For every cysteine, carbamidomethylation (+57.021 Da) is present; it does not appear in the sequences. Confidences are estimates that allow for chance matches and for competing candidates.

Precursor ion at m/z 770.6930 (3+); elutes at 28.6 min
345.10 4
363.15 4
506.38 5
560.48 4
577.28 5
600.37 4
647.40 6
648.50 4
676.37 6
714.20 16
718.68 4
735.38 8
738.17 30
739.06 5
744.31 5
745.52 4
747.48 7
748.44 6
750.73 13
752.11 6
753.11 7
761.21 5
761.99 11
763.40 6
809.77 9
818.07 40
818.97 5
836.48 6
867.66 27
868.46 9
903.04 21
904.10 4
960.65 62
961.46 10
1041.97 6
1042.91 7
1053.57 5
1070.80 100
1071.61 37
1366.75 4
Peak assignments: 506.38 = b5 | 577.28 = b6 | 714.20 = y20^3 | 738.17 = y14^2 | 809.77 = b15^2 | 818.07 = y15^2 | 836.48 = b8 | 867.66 = y16^2 | 903.04 = y17^2 | 960.65 = y18^2 | 1041.97 = y19^2 | 1070.80 = y20^2
Top hit: AVGYDAVCPGNHDFNYGAAALK
Confidence: high, 90%
Formula: C102H148N28O32S; Monoisotopic mass: 2309.0535 Da; Precursor error: +1.6 ppm; Intensity explained: 62%; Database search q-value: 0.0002; Observed mass: 2309.057 Da; Residues whose order the peaks leave open: A1-V2, P9-N15, Y16-K22

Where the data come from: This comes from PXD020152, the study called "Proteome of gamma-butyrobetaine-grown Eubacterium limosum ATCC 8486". Source species: Eubacterium limosum. Recorded for this sample: strain: ATCC 8486; genome: CP019962.1; material: cells; treatment: gamma-butyrobetaine as growth substrate; dose: 50 mM; medium: defined anaerobic low salt medium. Enzyme: trypsin. MS/MS acquired on Orbitrap Fusion. Fragment m/z values are accurate only to about 0.5.